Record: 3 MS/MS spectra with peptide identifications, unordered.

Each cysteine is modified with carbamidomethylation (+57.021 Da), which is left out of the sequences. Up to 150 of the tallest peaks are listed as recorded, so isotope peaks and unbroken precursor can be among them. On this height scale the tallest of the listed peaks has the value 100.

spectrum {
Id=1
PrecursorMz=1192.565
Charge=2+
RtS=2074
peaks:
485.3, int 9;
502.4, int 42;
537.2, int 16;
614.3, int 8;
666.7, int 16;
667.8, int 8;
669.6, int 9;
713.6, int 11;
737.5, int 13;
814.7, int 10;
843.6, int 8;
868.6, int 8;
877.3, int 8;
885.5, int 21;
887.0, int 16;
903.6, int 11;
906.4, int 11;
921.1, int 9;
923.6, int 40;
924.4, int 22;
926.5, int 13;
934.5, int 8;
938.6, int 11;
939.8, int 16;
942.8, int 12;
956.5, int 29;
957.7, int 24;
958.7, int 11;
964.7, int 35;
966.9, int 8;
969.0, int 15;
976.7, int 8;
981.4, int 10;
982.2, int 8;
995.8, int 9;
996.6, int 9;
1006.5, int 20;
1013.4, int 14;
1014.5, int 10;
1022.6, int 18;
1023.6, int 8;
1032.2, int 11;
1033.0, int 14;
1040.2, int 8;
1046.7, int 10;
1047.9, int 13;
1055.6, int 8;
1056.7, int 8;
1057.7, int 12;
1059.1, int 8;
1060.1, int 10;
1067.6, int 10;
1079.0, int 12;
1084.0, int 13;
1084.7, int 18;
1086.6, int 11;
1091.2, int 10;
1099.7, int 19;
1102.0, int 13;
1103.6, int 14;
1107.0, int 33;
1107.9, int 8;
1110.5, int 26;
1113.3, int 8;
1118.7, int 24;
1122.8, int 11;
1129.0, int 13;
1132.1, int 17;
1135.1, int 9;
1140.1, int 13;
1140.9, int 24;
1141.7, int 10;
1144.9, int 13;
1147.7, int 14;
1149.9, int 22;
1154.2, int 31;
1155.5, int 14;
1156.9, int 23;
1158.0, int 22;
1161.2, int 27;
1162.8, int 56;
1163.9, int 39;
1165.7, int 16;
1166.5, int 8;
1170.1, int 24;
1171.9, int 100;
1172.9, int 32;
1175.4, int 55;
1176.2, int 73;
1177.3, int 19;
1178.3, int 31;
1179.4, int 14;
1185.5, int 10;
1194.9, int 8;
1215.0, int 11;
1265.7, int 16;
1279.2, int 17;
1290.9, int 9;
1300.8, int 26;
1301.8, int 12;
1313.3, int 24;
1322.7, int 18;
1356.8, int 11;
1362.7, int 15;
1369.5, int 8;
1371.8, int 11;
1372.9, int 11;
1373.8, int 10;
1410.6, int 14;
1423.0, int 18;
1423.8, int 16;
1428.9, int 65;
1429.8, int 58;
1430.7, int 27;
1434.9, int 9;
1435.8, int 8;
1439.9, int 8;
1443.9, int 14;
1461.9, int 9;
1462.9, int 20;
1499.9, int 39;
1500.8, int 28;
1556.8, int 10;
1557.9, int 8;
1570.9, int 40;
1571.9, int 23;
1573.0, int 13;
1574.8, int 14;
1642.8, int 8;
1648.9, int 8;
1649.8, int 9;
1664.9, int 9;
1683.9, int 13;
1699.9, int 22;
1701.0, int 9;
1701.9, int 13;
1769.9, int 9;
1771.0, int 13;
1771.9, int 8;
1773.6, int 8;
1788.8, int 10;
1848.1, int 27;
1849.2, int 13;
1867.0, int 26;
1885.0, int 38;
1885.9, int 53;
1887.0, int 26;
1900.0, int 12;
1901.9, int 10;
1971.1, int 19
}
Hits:
1. GDKIAEAEAAGADYVGEAEYVQK 0.99
Explained peaks: 485.3 = b5 | 614.3 = b6 | 737.5 = y6 | 814.7 = b8 | 868.6 = b9-NH3 | 877.3 = y17-H2O++ | 885.5 = b9 | 923.6 = y8 | 924.4 = y8 13C | 938.6 = b10-H2O | 956.5 = b10 | 996.6 = b11-NH3 | 1022.6 = y9 | 1023.6 = y9 13C | 1067.6 = b12-NH3 | 1084.7 = b12 | 1107.0 = y21++ | 1300.8 = y11 | 1301.8 = y11 13C | 1362.7 = b14 | 1371.8 = y12 | 1372.9 = y12 13C | 1428.9 = y13 | 1429.8 = y13 13C | 1461.9 = b15 | 1499.9 = y14 | 1570.9 = y15 | 1571.9 = y15 13C | 1699.9 = y16 | 1701.0 = y16 13C | 1701.9 = b18-NH3 | 1771.0 = y17 | 1771.9 = y17 13C | 1848.1 = b19 | 1849.2 = b19 13C | 1900.0 = y18 | 1971.1 = y19

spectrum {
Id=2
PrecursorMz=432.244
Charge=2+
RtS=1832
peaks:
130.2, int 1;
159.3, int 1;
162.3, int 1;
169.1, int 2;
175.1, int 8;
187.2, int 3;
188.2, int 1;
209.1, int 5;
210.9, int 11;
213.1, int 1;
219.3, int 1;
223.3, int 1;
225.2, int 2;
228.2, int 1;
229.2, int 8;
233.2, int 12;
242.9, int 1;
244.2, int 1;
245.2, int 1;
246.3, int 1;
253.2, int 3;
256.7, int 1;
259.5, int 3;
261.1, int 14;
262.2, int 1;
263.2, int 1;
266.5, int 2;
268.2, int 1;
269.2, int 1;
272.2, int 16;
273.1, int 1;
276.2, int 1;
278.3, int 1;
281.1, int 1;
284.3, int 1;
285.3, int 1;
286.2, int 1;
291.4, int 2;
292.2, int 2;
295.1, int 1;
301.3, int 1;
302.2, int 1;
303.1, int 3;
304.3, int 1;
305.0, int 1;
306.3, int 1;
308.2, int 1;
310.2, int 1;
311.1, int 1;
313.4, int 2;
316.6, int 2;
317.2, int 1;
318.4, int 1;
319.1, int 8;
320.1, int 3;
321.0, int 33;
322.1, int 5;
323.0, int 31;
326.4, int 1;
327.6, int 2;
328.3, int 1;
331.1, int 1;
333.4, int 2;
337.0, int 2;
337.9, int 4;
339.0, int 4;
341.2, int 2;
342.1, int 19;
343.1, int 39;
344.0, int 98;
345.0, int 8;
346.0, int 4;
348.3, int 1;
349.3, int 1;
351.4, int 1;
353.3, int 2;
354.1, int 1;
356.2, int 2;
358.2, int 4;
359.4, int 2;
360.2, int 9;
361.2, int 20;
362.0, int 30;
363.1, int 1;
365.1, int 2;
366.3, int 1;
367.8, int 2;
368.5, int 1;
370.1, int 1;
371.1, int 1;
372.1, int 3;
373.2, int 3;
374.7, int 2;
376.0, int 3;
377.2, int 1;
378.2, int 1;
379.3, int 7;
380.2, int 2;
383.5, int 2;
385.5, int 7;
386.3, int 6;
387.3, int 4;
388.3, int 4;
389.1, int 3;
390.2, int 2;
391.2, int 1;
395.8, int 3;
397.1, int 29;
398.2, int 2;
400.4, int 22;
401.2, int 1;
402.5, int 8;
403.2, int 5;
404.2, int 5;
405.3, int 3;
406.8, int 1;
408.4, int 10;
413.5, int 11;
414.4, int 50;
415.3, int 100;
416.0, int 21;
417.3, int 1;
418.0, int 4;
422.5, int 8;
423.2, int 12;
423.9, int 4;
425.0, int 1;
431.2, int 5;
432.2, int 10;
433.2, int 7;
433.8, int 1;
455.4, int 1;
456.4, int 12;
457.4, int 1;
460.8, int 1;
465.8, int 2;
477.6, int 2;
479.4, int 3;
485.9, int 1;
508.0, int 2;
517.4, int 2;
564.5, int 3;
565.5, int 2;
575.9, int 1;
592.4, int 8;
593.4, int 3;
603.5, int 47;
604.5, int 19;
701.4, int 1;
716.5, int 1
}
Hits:
1. M[+15.9949]IFAIPR 0.90
Explained peaks: 175.1 = y1 | 233.2 = a2 | 261.1 = b2 | 272.2 = y2 | 423.2 = precursor-H2O++ | 456.4 = y4 | 457.4 = y4 13C | 479.4 = b4 | 592.4 = b5 | 593.4 = b5 13C | 603.5 = y5 | 604.5 = y5 13C

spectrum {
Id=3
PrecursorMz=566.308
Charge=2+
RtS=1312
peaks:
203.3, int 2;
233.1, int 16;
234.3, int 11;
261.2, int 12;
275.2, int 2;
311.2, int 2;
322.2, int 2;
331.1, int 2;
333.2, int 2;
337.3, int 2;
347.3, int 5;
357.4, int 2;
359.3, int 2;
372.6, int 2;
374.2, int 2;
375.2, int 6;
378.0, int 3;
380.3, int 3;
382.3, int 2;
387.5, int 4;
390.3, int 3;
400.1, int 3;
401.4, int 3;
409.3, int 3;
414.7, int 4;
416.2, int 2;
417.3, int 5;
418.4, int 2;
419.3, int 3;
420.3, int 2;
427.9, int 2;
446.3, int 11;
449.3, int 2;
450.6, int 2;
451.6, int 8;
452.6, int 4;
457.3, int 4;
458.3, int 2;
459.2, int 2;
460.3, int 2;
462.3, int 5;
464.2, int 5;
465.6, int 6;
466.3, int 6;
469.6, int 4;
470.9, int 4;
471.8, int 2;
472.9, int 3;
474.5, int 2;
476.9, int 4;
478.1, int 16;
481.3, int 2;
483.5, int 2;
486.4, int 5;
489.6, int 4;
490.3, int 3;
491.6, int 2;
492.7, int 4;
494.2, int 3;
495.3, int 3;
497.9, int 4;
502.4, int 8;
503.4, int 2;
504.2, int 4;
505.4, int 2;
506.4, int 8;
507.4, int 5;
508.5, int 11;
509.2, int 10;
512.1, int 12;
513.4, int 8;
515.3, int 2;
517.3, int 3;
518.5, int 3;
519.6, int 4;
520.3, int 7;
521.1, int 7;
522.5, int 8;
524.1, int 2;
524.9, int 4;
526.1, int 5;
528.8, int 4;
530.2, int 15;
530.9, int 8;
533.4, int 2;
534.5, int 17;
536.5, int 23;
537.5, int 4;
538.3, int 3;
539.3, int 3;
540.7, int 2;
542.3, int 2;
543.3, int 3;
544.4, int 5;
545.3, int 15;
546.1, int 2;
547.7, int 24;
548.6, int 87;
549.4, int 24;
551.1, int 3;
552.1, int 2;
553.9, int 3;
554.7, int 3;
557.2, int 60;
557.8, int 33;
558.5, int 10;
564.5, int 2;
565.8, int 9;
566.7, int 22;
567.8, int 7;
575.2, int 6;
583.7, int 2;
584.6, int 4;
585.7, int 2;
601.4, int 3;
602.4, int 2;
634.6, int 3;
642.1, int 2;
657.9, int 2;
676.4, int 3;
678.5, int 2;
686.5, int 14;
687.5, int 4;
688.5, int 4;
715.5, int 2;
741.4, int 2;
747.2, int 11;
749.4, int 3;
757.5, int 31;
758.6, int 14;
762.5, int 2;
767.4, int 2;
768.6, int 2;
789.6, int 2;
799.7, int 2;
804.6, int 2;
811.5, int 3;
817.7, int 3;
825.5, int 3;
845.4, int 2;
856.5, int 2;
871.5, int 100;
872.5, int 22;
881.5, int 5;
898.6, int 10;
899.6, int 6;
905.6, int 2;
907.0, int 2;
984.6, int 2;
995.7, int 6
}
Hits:
1. M[+15.9949]INAEPIISK 0.99
Explained peaks: 233.1 = a2 | 234.3 = y2 | 261.2 = b2 | 375.2 = b3 | 446.3 = b4 | 460.3 = y4 | 557.2 = precursor-H2O++ | 686.5 = y6 | 687.5 = y6 13C | 757.5 = y7 | 758.6 = y7 13C | 871.5 = y8 | 872.5 = y8 13C | 881.5 = b8-NH3 | 898.6 = b8 | 899.6 = b8 13C | 984.6 = y9

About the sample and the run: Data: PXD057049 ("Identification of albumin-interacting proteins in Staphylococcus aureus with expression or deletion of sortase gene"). The sample was prepared from Staphylococcus aureus. Experimental condition: genotype: wild type; treatment: albumin bait; extract: albumin pull-down. The enzyme used for digestion was trypsin. Mass spectrometer: LTQ Orbitrap Elite. Fragmentation method: CID. Fragment masses are of low resolution, good to about 0.5 m/z.